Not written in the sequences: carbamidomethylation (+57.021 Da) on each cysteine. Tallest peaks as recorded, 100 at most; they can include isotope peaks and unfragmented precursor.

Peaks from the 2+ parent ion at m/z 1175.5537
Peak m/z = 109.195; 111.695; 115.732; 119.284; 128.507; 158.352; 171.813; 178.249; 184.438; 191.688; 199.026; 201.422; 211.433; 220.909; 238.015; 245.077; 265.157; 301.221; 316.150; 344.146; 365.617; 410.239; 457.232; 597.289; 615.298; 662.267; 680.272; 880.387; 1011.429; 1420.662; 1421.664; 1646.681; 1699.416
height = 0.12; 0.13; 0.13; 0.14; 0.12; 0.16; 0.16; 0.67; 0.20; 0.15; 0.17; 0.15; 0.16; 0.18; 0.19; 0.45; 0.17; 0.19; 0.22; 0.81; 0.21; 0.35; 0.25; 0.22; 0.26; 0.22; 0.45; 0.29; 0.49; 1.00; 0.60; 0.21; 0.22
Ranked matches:
  (+42.01)-SDVLGTTDVPNVVMTVTDDDSK (40%)
Precursor neutral mass: 2349.093 Da
Ion assignments:
b2	245.077
a3	316.150
b3	344.146
internal-VPNV	410.239
b4	457.232
b6-H2O	597.289
b6	615.298
y6-H2O	662.267
y6	680.272
y8	880.387
y9	1011.429
y13	1420.662
y13 iso1	1421.664

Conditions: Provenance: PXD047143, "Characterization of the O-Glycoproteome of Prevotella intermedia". The sample originates from Prevotella intermedia ATCC 25611 = DSM 20706. Recorded for this sample: strain: ATCC 25611. Protease used: trypsin. Acquisition instrument: Orbitrap Fusion Lumos.